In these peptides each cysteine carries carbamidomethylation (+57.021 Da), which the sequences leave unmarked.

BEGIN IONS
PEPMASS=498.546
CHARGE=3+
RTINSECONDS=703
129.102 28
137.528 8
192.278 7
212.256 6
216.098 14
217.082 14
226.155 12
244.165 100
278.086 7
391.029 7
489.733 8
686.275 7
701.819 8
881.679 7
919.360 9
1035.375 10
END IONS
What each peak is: 244.165: y2, 129.102: y1-18, 216.098: b2, 217.082: int(TD), 226.155: y2-18, 919.360: b8
Matches: {"SQDKTDDETDDPK": 0.90}
PTMs: none
Formula: C58H92N16O30
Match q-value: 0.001
Source protein: Neurobeachin isoform X1 (LOC113502961, A0A7E5WIJ5)
Taxon: Trichoplusia ni

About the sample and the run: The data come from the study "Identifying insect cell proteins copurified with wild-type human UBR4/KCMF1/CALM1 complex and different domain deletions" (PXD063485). Species of origin: Trichoplusia ni. Conditions of this sample: strain: High Five cells; material: purified recombinant human UBR4/KCMF1/CALM1 complex with copurified insect proteins; extract: HisTrap affinity and size-exclusion purification. Digestion of the proteins employed trypsin. The spectra come from Orbitrap Exploris 480, and fragmentation was by HCD.